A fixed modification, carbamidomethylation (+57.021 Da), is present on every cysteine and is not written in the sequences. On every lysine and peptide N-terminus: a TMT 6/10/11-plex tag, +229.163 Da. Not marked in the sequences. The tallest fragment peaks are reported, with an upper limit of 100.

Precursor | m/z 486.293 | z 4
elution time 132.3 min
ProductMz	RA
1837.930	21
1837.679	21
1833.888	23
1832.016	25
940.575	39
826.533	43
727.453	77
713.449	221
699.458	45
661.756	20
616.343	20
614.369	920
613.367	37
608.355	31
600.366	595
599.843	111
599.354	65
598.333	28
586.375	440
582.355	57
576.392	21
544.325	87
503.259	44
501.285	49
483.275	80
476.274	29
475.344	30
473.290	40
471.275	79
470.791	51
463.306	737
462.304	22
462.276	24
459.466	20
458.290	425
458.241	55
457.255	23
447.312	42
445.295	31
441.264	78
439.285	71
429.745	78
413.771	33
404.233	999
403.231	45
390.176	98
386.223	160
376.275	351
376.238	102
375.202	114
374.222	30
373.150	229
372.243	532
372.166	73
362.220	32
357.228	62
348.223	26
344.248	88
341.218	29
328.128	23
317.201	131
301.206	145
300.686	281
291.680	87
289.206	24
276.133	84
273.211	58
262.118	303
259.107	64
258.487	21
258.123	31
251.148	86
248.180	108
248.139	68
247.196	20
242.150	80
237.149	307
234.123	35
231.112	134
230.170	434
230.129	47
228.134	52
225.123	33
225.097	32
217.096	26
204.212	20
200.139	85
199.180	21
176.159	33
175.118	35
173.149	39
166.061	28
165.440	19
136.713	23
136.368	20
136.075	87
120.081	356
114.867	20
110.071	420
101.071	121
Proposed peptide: SSPLIQFNLLHSK, probability 0.99
PTMs: only the fixed ones
Elemental formula: C84[13C]8H150N20[15N]2O23
Theoretical neutral mass: 1941.1453 Da
Backbone bonds with an ion: 12 of 12
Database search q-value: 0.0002
Fragment ions: 376.275 y1; 463.306 y2; 600.366 y3; 300.686 y3(2+); 713.449 y4; 357.228 y4(2+); 826.533 y5; 413.771 y5(2+); 940.575 y6; 470.791 y6(2+); 544.325 y7(2+); 608.355 y8(2+); 317.201 b1; 404.233 b2; 501.285 b3; 614.369 b4; 727.453 b5; 445.295 y2-H2O; 582.355 y3-H2O; 291.680 y3-H2O(2+); 348.223 y4-H2O(2+); 462.276 y6-NH3(2+); 599.354 y8-H2O(2+); 599.843 y8-NH3(2+); 386.223 b2-H2O; 483.275 b3-H2O; 289.206 a1; 376.238 a2; 473.290 a3; 586.375 a4; 699.458 a5; 200.139 int(NL-CO); 225.097 int(HS); 228.134 int(NL); 234.123 int(FN-CO); 242.150 int(IQ); 248.139 int(QF-CO); 251.148 int(LH); 262.118 int(FN); 276.133 int(QF); 341.218 int(NLL); 375.202 int(FNL); 390.176 int(QFN); 503.259 int(IQFN); 101.071 immonium Q; 110.071 immonium H; 120.081 immonium F; 230.170 intact tag

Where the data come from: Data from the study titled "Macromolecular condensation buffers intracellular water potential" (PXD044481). The analysed material came from Mus musculus. Experimental condition: material: primary lung fibroblasts; tmt channels: control, hypoosmotic, hyperosmotic, low temperature, high temperature (duplicates) mixed in one run. Enzyme used for proteolysis: trypsin. Acquired on Q Exactive with HCD.